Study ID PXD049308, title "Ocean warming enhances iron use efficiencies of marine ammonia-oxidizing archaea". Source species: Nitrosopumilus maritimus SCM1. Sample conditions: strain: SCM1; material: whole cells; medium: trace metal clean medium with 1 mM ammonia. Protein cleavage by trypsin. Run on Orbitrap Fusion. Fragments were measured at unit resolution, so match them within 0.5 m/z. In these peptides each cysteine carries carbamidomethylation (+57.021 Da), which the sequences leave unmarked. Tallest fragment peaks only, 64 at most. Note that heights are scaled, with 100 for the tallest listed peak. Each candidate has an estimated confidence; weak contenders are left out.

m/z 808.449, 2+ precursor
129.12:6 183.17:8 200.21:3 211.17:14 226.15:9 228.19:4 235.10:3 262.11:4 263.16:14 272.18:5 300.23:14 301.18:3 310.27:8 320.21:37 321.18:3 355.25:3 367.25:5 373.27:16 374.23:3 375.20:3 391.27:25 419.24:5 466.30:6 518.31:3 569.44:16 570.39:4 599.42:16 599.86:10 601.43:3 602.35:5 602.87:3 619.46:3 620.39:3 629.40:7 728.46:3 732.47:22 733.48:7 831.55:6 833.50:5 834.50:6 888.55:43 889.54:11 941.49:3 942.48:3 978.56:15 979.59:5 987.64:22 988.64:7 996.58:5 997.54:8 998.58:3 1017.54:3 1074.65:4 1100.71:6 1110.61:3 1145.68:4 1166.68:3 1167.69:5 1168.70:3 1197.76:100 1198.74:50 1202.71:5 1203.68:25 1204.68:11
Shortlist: {"FDGVPLVGVYPVPTR": 0.99}
Modified residues: none
Calculated monoisotopic mass: 1614.8770 Da
Matched intensity: 64%
Bond coverage: 10 of 14
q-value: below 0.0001
Source protein: Peptidase S8 and S53 subtilisin kexin sedolisin (Nmar_1545, A9A4Y7)
Observed mass: 1614.883 Da
Ion assignments:
a2+: 235.10
b2+: 263.16
b3+: 320.21
y3-H2O+: 355.25
y3+: 373.27
y3+ 13C: 374.23
a4+: 391.27
b4+: 419.24
y5+: 569.44
y5+ 13C: 570.39
y11++: 599.42
a6+: 601.43
b6+: 629.40
b7+: 728.46
y6+: 732.47
y6+ 13C: 733.48
y7+: 831.55
y8+: 888.55
y8+ 13C: 889.54
y9+: 987.64
y9+ 13C: 988.64
y10+: 1100.71
y11+: 1197.76
y11+ 13C: 1198.74